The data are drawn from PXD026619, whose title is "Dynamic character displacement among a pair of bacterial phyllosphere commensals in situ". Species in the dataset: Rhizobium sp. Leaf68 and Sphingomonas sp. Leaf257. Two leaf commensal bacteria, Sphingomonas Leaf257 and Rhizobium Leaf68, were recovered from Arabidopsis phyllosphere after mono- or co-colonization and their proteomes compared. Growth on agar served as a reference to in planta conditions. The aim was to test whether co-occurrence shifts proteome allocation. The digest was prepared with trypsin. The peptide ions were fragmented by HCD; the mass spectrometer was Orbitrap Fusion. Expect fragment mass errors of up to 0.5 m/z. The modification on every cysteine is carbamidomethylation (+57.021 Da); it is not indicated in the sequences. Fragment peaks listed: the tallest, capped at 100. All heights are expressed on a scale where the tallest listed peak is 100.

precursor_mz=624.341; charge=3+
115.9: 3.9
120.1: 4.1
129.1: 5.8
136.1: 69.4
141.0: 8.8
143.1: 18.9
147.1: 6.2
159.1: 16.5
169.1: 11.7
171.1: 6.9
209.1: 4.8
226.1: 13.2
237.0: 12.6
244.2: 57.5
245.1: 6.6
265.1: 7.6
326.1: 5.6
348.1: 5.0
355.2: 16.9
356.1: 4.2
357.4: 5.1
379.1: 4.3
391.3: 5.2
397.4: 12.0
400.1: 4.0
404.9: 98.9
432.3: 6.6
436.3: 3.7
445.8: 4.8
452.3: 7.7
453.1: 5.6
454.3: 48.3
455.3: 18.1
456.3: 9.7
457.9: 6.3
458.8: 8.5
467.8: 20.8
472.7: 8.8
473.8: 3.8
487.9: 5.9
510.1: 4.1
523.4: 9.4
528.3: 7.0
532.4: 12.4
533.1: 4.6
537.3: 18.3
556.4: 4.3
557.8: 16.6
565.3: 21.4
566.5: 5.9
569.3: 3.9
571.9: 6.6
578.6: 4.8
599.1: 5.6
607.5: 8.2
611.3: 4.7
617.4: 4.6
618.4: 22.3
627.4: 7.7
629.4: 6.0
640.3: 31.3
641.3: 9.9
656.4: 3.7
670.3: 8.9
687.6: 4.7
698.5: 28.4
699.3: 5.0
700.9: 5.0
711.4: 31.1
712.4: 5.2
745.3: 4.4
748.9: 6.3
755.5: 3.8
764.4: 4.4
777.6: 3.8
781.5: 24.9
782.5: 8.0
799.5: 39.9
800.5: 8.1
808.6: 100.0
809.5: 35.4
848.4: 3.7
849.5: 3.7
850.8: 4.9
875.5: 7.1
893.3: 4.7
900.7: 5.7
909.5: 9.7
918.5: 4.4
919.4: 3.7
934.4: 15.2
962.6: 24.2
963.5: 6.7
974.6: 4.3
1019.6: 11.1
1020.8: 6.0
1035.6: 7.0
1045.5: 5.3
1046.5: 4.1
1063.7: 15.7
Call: AVERLETYTPAWPLPK
Estimated confidence: 99%
PTMs: none
Molecular formula: C88H135N21O24
Theoretical neutral mass: 1869.9989 Da
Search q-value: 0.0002
Precursor neutral mass: 1870.001 Da
Annotated peaks:
y1 147.1
y2 244.2
y4 454.3
y5 640.3
y6 711.4
y7 808.6
y7++ 404.9
y8 909.5
y9++ 537.3
y15++ 900.7
b2 171.1
b5 569.3
b6 698.5
b7 799.5
b8 962.6
b9 1063.7
b9++ 532.4
y2-H2O 226.1
b7-H2O 781.5
b8-H2O++ 472.7
b9-H2O++ 523.4
b11-H2O++ 607.5
a2 143.1
a6 670.3
precursor-H2O+++ 618.4
imm Y 136.1
imm W 159.1
y5 M+1 641.3
b6 M+1 699.3
y6 M+1 712.4
b7 M+1 800.5
y7 M+1 809.5
b8 M+1 963.5